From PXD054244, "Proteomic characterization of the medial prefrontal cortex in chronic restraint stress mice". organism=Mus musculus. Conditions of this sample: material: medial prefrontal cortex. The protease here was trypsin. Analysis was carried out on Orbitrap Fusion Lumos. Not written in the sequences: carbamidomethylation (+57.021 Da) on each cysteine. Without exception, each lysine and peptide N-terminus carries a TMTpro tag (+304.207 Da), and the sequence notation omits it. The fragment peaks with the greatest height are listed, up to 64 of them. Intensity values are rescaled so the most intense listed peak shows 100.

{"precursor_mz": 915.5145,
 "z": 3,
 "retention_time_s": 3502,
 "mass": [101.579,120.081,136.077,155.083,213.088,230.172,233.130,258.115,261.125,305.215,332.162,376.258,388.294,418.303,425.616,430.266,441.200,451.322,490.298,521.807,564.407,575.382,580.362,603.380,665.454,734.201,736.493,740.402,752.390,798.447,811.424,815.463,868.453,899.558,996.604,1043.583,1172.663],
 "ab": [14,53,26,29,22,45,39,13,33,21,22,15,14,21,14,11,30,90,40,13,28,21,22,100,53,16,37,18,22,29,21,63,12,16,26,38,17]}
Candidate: ANLPDLDQFLGPYPYATLK
Certainty: almost certain, 99%
PTMs: only the fixed ones
Molecular formula: C117[13C]14H200N24[15N]4O35
Precursor mass error: +4.9 ppm
Share of listed intensity explained: 75%
Bonds covered: 11 of 18
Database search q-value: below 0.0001
Organism: Mus musculus
Measured neutral mass: 2743.522 Da
Assignments:
| m/z | ion |
|---|---|
| 120.08 | imm(F) |
| 136.08 | imm(Y) |
| 155.08 | int. GP |
| 213.09 | int. PD |
| 233.13 | int. PY-CO |
| 261.13 | int. PY |
| 305.22 | cleaved tag |
| 332.16 | int. PYA |
| 376.26 | b1+ |
| 441.20 | int. PDLD |
| 451.32 | y1+ |
| 490.30 | b2+ |
| 564.41 | y2+ |
| 575.38 | a3+ |
| 603.38 | b3+ |
| 665.45 | y3+ |
| 736.49 | y4+ |
| 798.45 | b5-NH3+ |
| 815.46 | b5+ |
| 899.56 | y5+ |
| 996.60 | y6+ |
| 1043.58 | b7+ |